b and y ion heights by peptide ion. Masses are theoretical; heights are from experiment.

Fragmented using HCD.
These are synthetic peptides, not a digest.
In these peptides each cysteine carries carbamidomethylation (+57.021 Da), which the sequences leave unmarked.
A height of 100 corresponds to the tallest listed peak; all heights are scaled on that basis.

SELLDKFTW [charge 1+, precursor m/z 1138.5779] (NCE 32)
205.0972 3 = y1
217.0819 53 = b2
306.1448 5 = y2
330.1660 100 = b3
443.2500 20 = b4
453.2133 2 = y3
558.2770 25 = b5
581.3082 22 = y4
686.3719 10 = b6
696.3351 15 = y5
809.4192 5 = y6
833.4404 66 = b7
922.5033 3 = y7
934.4880 21 = b8

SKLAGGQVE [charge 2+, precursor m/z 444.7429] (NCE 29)
148.0604 97 = y1
216.1343 17 = b2
247.1288 39 = y2
321.6821 12 = b7 2+
329.2183 9 = b3
400.2554 21 = b4
457.2769 6 = b5
489.2303 3 = y5
514.2984 11 = b6
642.3569 100 = b7
673.3515 3 = y7
741.4254 30 = b8

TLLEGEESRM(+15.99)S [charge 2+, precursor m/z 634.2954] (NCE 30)
215.1390 100 = b2
253.0853 3 = y2
328.2231 20 = b3
409.1864 2 = y3
457.2657 6 = b4
470.6875 2 = y8 2+
496.2184 12 = y4
527.2295 14 = y9 2+
625.2610 15 = y5
754.3036 8 = y6
811.3251 70 = y7
940.3677 54 = y8
1015.5055 1 = b9
1053.4517 45 = y9

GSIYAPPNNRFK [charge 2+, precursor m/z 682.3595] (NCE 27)
258.1448 11 = b3
388.2141 1 = y6 2+
421.2082 8 = b4
436.7405 41 = y7 2+
472.2591 11 = y8 2+
492.2453 7 = b5
553.7907 10 = y9 2+
610.3328 4 = y10 2+
775.4210 9 = y6
872.4737 100 = y7
943.5108 19 = y8
1106.5741 9 = y9

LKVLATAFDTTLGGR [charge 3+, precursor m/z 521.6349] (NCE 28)
175.1190 5 = y1
201.6266 6 = y4 2+
232.1404 7 = y2
242.1863 21 = b2
252.1505 5 = y5 2+
289.1619 100 = y3
302.6743 4 = y6 2+
313.7154 1 = b6 2+
341.2547 14 = b3
349.2340 3 = b7 2+
402.2459 88 = y4
433.7220 3 = y8 2+
454.3388 10 = b4
480.2816 2 = b9 2+
503.2936 60 = y5
525.3759 10 = b5
530.8055 4 = b10 2+
604.3413 45 = y6
626.4236 10 = b6
697.4607 27 = b7
719.3682 43 = y7
844.5291 5 = b8
866.4366 12 = y8
937.4738 2 = y9
959.5560 8 = b9
1060.6038 3 = b10
1161.6514 3 = b11